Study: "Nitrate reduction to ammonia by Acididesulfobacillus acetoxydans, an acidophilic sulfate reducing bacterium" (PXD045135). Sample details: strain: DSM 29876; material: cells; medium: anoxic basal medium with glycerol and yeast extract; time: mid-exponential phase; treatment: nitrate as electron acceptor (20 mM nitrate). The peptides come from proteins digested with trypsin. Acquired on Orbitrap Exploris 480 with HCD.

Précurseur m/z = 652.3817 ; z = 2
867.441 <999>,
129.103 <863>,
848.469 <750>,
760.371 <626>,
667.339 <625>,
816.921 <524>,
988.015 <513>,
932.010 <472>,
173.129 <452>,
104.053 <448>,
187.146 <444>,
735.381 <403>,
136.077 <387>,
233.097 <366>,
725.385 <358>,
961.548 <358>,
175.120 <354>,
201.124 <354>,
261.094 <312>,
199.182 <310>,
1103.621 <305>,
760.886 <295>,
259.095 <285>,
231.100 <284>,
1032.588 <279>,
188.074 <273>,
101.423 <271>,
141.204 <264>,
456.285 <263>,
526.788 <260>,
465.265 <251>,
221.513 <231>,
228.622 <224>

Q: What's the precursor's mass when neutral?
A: 1302.749 Da. Working: subtract the proton mass 1.00728 from the m/z, then multiply by 2.

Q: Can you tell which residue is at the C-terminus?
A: The residue is arginine (R).

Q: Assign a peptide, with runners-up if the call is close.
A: SLAALLQDLGFR (strong)

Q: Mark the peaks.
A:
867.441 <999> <?>,
129.103 <863> <?>,
848.469 <750> <y7>,
760.371 <626> <?>,
667.339 <625> <?>,
816.921 <524> <?>,
988.015 <513> <?>,
932.010 <472> <?>,
173.129 <452> <a2>,
104.053 <448> <?>,
187.146 <444> <?>,
735.381 <403> <y6>,
136.077 <387> <?>,
233.097 <366> <?>,
725.385 <358> <?>,
961.548 <358> <y8>,
175.120 <354> <y1>,
201.124 <354> <b2>,
261.094 <312> <?>,
199.182 <310> <?>,
1103.621 <305> <y10>,
760.886 <295> <?>,
259.095 <285> <?>,
231.100 <284> <?>,
1032.588 <279> <y9>,
188.074 <273> <?>,
101.423 <271> <?>,
141.204 <264> <?>,
456.285 <263> <b5>,
526.788 <260> <?>,
465.265 <251> <?>,
221.513 <231> <?>,
228.622 <224> <?>